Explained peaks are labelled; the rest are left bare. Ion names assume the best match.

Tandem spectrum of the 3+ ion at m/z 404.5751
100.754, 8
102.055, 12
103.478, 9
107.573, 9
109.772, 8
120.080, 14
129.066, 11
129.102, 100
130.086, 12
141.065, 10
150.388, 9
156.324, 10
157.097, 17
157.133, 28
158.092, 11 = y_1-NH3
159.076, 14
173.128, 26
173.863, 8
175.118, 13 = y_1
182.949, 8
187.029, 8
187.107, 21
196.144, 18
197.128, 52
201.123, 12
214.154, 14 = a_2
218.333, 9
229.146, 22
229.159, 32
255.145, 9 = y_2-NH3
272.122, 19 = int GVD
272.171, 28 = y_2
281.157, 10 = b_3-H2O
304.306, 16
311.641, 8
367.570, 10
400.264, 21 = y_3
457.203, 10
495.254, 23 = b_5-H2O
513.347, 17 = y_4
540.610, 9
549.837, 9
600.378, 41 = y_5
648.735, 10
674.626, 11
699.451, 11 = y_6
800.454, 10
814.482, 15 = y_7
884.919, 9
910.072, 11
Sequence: QLGVDVSIKPR (99%)
Modified residues: none
Bond coverage: 7 of 10
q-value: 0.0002
Protein match: Claspin (CLSPN, Q9HAW4)
Position in protein: 499-509
Species: Homo sapiens
Measured neutral mass: 1210.703 Da
Order not fixed by the main ion series: Q1-V4

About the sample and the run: organism=Homo sapiens. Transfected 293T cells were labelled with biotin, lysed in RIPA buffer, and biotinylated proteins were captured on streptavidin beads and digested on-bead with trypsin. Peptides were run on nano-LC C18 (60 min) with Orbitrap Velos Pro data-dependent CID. Conditions of this sample: strain: HEK293T; material: cells, streptavidin pull-down of biotinylated proteins; treatment: biotin; dose: 500 µM biotin; time: 0.5 h biotin labelling; medium: DMEM with 10% fetal bovine serum. Proteolysis: trypsin. The mass spectrometer used was LTQ Orbitrap Velos, with HCD as the fragmentation method.